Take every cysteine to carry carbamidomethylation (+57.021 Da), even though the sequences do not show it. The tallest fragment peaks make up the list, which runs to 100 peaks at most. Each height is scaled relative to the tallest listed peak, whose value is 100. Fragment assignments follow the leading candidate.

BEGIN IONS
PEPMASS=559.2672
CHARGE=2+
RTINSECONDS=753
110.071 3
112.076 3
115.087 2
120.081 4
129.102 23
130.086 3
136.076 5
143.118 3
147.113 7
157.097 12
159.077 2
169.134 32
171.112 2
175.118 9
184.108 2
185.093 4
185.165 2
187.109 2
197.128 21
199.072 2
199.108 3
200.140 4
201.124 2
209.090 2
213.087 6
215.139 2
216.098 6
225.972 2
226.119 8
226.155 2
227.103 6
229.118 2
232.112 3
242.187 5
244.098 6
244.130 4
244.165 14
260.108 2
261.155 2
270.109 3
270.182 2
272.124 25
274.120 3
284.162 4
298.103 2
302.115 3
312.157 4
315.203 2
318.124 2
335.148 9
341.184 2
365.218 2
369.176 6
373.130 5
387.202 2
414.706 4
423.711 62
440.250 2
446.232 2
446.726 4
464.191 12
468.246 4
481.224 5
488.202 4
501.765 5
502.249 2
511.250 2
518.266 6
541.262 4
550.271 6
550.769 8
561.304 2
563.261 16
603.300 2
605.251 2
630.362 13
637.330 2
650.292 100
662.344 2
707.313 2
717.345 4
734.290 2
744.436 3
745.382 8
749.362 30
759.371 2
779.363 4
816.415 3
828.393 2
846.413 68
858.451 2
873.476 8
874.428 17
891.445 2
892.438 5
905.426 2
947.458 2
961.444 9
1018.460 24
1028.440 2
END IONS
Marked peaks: 650.292 -> y5+; 846.413 -> y7+; 423.711 -> y7++; 169.134 -> internal PV-CO; 749.362 -> y6+; 272.124 -> b3+; 1018.460 -> y9+; 129.102 -> a2+; 197.128 -> internal PV; 563.261 -> y4+; 464.191 -> y3+; 157.097 -> b2+; 335.148 -> y2+; 961.444 -> y8+; 175.118 -> y1+; 369.176 -> b4+; 213.087 -> internal DP; 481.224 -> y8++; 244.130 -> a3+; 312.157 -> internal DPV; 468.246 -> b5+; 414.706 -> y7-H2O++; 185.093 -> internal DP-CO; 284.162 -> internal PVS; 270.109 -> internal GDP; 440.250 -> a5+; 201.124 -> internal VE-CO; 341.184 -> a4+; 187.109 -> internal VS; 229.118 -> internal VE; 318.124 -> y2-NH3+; 828.393 -> y7-H2O+
Rank 1: VGDPVSVECR (very high)
Modified residues: only the fixed ones
Monoisotopic mass: 1116.5234 Da
Precursor error: -3.1 ppm
Intensity explained: 66%
Bonds covered: 9 of 9
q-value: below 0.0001
Measured neutral mass: 1116.520 Da

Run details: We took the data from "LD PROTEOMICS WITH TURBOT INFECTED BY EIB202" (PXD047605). The sample comes from Scophthalmus maximus. The sample: material: liver lipid droplets; time: 48 hours post-injection; treatment: PBS injection (control). Peptides were produced with trypsin as the protease. Fragmentation: HCD; instrument: Q Exactive HF.